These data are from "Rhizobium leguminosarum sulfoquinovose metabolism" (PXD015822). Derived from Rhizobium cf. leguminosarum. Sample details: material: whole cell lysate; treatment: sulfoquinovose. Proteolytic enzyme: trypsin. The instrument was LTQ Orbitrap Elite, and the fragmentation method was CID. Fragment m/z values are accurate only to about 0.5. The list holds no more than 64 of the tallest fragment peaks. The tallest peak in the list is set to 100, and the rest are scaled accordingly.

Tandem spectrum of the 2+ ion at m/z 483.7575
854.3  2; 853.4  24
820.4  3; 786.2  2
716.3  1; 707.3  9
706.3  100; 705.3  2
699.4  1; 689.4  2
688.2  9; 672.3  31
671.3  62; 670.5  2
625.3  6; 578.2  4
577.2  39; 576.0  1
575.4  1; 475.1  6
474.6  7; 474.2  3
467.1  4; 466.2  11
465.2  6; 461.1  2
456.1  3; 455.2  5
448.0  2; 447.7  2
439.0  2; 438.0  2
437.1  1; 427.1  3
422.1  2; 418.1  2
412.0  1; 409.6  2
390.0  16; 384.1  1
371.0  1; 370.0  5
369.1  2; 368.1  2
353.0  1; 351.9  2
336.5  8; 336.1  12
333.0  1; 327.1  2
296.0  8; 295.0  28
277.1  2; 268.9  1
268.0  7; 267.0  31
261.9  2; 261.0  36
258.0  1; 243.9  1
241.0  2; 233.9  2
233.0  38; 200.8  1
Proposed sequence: IFEPFWK, fairly high, 95%
Mods: none
Elemental formula: C51H67N9O10
Bonds covered: 4 of 6
Neutral mass: 965.500 Da
Peaks accounted for: a2 233.0 | b2 261.0 | b3 390.0 | y6^2 427.1 | parent-H2O^2 474.6 | y4 577.2 | y4 isotope 578.2 | y5-H2O 688.2 | y5-H2O isotope 689.4 | y5 706.3 | y5 isotope 707.3 | b6 820.4 | y6 853.4 | y6 isotope 854.3